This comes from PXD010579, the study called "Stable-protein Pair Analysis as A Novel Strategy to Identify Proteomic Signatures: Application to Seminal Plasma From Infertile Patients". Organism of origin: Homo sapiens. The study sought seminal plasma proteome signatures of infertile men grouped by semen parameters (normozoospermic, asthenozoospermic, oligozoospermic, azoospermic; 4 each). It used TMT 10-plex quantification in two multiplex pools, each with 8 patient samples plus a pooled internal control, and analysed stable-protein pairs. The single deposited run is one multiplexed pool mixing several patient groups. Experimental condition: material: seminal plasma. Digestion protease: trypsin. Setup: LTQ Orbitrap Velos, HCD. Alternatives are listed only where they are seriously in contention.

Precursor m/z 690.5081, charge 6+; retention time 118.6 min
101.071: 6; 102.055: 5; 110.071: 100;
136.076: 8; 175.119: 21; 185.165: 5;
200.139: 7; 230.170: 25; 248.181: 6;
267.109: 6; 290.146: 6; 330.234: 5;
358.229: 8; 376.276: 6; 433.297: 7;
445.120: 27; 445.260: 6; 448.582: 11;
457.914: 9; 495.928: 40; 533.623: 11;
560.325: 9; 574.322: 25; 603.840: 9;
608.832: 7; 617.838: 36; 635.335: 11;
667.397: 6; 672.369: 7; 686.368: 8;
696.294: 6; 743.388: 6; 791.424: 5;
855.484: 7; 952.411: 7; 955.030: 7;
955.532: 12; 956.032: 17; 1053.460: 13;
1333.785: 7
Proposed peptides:
- [TMT6plex]-K[TMT6plex]QESSESHNIVITEHEVAQDDHLTQQYNEDR [very likely]
Modifications: a TMT 6/10/11-plex tag on the N-terminus and a TMT 6/10/11-plex tag on K1 | Chemical formula: C168[13C]8H275N49[15N]2O64 | Calculated mass: 4137.0041 Da | Share of listed intensity explained: 66% | Bond coverage: 10 of 30 | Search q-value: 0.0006 | Species: Homo sapiens | Order taken from the database: K1-E6, V11-L23, Y27-E29
Explained peaks: {"Imm-Q": 101.071, "Imm-E": 102.055, "Imm-H": 110.071, "Imm-Y": 136.076, "y1": 175.119, "whole tag": 230.170, "int EH": 267.109, "y2": 290.146, "b8^3+": 457.914, "b9^3+": 495.928, "b10^3+": 533.623, "b6^2+": 574.322, "b7-H2O^2+": 608.832, "b7^2+": 617.838, "b8^2+": 686.368, "y5": 696.294, "b9^2+": 743.388, "b10-NH3^2+": 791.424, "y7": 952.411, "y8": 1053.460}